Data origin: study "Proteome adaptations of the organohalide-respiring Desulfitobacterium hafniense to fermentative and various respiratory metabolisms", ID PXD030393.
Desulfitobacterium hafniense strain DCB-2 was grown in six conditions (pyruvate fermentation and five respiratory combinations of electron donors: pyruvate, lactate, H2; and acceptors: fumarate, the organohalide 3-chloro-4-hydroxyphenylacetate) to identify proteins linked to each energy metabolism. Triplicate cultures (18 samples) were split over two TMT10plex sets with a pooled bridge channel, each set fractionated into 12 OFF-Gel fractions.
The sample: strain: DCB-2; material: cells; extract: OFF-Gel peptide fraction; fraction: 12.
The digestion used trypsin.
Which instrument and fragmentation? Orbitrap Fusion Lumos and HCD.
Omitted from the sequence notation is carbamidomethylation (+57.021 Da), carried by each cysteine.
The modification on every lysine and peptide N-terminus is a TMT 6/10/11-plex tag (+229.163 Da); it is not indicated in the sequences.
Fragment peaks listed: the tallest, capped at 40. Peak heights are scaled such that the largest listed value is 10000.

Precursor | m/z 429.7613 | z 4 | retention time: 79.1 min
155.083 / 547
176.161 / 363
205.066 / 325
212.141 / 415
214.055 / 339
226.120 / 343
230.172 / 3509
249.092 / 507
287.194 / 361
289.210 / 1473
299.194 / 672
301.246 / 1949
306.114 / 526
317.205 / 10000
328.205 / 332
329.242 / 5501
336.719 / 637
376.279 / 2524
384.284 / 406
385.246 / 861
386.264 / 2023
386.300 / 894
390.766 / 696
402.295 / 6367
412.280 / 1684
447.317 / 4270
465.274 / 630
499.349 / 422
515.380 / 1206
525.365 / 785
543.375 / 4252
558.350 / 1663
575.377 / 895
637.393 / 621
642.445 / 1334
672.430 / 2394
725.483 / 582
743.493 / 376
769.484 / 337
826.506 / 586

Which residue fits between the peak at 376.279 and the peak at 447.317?
The gap is 71.038, which matches alanine (A), residue mass 71.037.

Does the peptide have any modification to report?
Yes, the peptide bears oxidation on M6.

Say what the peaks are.
402.295  a2
329.242  b1
447.317  y2
543.375  b3
230.172  intact tag
376.279  y1
672.430  y4
301.246  a1
412.280  b2-H2O
558.350  y3-NH3
642.445  b4
515.380  a3
575.377  y3
385.246  y5^2
525.365  b3-H2O
336.719  y4^2
826.506  y6
725.483  b5-H2O
155.083  internal GP
306.114  internal TM[+15.9949]G
249.092  internal TM[+15.9949]
743.493  b5
226.120  internal PQ
769.484  y5
328.205  y4-NH3^2
205.066  internal M[+15.9949]G

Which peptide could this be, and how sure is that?
#1 VTIVTM[+15.9949]GPPQAK (confidence 0.99)